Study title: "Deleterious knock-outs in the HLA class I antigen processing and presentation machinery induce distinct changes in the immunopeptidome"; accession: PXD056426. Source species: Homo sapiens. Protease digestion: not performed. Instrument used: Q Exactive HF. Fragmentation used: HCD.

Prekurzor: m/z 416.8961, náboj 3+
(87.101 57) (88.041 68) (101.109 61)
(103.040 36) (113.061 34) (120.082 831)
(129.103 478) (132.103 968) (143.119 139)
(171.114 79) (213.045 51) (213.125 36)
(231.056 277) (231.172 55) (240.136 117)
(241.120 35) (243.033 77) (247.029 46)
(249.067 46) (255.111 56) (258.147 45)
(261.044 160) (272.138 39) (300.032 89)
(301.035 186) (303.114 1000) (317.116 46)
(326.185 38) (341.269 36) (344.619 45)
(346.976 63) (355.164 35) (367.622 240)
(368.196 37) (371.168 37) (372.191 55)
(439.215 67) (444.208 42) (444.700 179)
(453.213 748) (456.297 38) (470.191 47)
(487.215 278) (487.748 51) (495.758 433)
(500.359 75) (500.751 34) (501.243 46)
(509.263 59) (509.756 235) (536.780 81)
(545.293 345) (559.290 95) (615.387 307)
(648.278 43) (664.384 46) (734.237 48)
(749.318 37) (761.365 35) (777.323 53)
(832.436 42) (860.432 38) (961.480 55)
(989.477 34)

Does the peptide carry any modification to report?
No.

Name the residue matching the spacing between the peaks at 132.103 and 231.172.
The step is 99.069; valine (V) has residue mass 99.068 and matches it.

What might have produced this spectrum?
KENDFDRLVL
ID confidence: very strong, 99%
Runners-up: none close

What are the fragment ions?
[(88.041, "imm. D"), (101.109, "a1"), (120.082, "imm. F"), (132.103, "y1"), (231.172, "y2"), (240.136, "b2-H2O"), (241.120, "b2-NH3"), (258.147, "b2"), (272.138, "DR internal"), (355.164, "b3-NH3"), (372.191, "b3"), (444.208, "b7-H2O²⁺"), (444.700, "b7-NH3²⁺"), (453.213, "b7²⁺"), (470.191, "b4-NH3"), (487.215, "b4"), (500.359, "y4"), (500.751, "b8-H2O²⁺"), (501.243, "b8-NH3²⁺"), (509.756, "b8²⁺"), (559.290, "b9²⁺"), (615.387, "y5"), (749.318, "b6")]

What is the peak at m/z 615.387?
Peak at m/z 615.387, assigned y5: the last 5 residues (DRLVL), charge 1+.

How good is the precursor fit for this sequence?
Calc. m/z 416.8909, error +12.4 ppm.

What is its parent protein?
Coatomer subunit epsilon (COPE, O14579), residues 293 to 302.

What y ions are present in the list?
y1, y2, y4 and y5.